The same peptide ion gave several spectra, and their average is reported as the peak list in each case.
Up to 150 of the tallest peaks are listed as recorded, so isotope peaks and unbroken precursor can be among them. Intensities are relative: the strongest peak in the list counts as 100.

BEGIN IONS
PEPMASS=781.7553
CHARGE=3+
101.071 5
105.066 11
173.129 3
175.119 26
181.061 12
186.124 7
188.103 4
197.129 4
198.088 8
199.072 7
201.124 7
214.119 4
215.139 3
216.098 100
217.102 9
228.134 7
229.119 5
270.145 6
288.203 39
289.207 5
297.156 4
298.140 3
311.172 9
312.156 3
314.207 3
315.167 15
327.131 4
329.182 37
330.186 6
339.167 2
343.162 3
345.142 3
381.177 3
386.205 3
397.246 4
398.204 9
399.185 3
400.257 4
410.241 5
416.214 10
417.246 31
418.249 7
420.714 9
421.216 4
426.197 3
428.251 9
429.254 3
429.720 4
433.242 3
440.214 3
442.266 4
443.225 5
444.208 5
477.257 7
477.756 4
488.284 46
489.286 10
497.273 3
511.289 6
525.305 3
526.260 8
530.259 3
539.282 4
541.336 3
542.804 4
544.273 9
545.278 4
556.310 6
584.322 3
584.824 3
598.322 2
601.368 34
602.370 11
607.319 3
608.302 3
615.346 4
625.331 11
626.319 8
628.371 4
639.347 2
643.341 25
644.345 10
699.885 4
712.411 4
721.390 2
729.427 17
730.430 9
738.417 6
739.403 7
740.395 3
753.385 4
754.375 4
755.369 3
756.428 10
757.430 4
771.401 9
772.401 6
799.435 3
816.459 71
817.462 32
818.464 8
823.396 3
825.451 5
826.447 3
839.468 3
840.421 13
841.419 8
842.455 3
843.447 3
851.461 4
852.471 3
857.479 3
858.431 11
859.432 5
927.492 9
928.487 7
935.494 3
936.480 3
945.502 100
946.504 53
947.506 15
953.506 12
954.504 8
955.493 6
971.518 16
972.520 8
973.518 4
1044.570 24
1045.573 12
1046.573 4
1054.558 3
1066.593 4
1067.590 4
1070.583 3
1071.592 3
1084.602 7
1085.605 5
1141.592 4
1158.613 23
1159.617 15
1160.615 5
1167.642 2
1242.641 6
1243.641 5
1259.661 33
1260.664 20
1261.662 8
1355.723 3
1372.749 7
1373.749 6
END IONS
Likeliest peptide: SQLSQVQSLITNVESQLAEIR
Certainty: high, 99%
Mods: none
Formula: C99H171N29O36
Explained intensity: 85%
Stretches of unproven order: S1-Q2
Peak assignments: 101.071 -> imm. Q, 173.129 -> internal LS-28, 175.119 -> y1, 186.124 -> internal NV-28, 188.103 -> a2, 197.129 -> internal IT-18, 198.088 -> b2-18, 199.072 -> b2-17, 201.124 -> internal LS, 214.119 -> internal NV, 215.139 -> internal IT, 216.098 -> b2, 217.102 -> b2 isotope, 228.134 -> internal QV, 229.119 -> internal VE, 288.203 -> y2, 289.207 -> y2 isotope, 297.156 -> internal SQV-18, 311.172 -> b3-18, 312.156 -> b3-17, 314.207 -> internal SLI, 315.167 -> internal SQV, 327.131 -> internal ESQ-18, 329.182 -> b3, 330.186 -> b3 isotope, 343.162 -> internal NVE, 345.142 -> internal ESQ, 398.204 -> b4-18, 399.185 -> b4-17, 416.214 -> b4, 417.246 -> y3, 418.249 -> y3 isotope, 428.251 -> internal LSQV, 429.254 -> internal LSQV isotope, 442.266 -> internal QSLI, 443.225 -> internal SQVQ, 444.208 -> internal TNVE, 488.284 -> y4, 489.286 -> y4 isotope, 526.260 -> b5-18, 544.273 -> b5, 545.278 -> b5 isotope, 601.368 -> y5, 602.370 -> y5 isotope, 615.346 -> a6, 625.331 -> b6-18, 626.319 -> b6-17, 643.341 -> b6, 644.345 -> b6 isotope, 729.427 -> y6, 730.430 -> y6 isotope, 753.385 -> b7-18, 754.375 -> b7-17, 755.369 -> b7-17 isotope, 771.401 -> b7, 772.401 -> b7 isotope, 799.435 -> y7-17, 816.459 -> y7, 817.462 -> y7 isotope, 818.464 -> y7 2nd isotope, 840.421 -> b8-18, 841.419 -> b8-18 isotope, 842.455 -> y15-17^2, 858.431 -> b8, 859.432 -> b8 isotope, 927.492 -> y8-18, 928.487 -> y8-18 isotope, 945.502 -> y8, 946.504 -> y8 isotope, 947.506 -> y8 2nd isotope, 953.506 -> b9-18, 954.504 -> b9-18 isotope, 955.493 -> b9-18 2nd isotope, 971.518 -> b9, 972.520 -> b9 isotope, 973.518 -> b9 2nd isotope, 1044.570 -> y9, 1045.573 -> y9 isotope, 1046.573 -> y9 2nd isotope, 1066.593 -> b10-18, 1067.590 -> b10-18 isotope, 1084.602 -> b10, 1085.605 -> b10 isotope, 1141.592 -> y10-17, 1158.613 -> y10, 1159.617 -> y10 isotope, 1160.615 -> y10 2nd isotope, 1167.642 -> b11-18, 1242.641 -> y11-17, 1243.641 -> y11-17 isotope, 1259.661 -> y11, 1260.664 -> y11 isotope, 1261.662 -> y11 2nd isotope, 1355.723 -> y12-17, 1372.749 -> y12, 1373.749 -> y12 isotope

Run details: Derived from Homo sapiens. Fragmented by HCD.